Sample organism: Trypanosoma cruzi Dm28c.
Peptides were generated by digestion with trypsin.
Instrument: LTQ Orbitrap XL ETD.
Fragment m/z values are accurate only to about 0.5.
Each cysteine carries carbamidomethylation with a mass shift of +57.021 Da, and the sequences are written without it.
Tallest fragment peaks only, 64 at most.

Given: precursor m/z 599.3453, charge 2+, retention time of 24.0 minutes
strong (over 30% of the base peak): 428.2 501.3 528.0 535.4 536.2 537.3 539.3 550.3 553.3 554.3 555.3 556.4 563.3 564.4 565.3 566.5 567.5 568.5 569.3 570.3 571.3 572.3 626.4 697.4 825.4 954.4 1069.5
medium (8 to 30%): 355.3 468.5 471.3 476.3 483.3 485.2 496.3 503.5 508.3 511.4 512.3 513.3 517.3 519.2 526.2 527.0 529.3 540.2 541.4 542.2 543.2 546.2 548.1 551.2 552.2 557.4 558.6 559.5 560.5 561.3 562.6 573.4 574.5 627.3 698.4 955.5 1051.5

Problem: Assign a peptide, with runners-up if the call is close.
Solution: KDEKAPTPALK
P(correct): 0.99
Runners-up: none found

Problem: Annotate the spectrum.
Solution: 428.2 -> y(4); 483.3 -> b(4)-H2O; 501.3 -> b(4); 529.3 -> y(5); 535.4 -> y(10)++; 572.3 -> b(5); 573.4 -> b(5) iso1; 626.4 -> y(6); 627.3 -> y(6) iso1; 697.4 -> y(7); 698.4 -> y(7) iso1; 825.4 -> y(8); 954.4 -> y(9); 955.5 -> y(9) iso1; 1051.5 -> b(10); 1069.5 -> y(10)

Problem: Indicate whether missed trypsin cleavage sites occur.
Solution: After K1 and K4; 2 in total.

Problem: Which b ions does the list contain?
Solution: b4, b5 and b10.

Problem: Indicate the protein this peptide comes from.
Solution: Present in the outer mitochondrial membrane proteome 22 (ECC02_006954, A0A7J6Y0X1), residues 359 to 369; the same sequence is also encoded elsewhere (other genes: 3).

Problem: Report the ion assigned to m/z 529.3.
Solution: m/z 529.3 is due to y(5), that is, the last 5 residues (TPALK), charge 1+.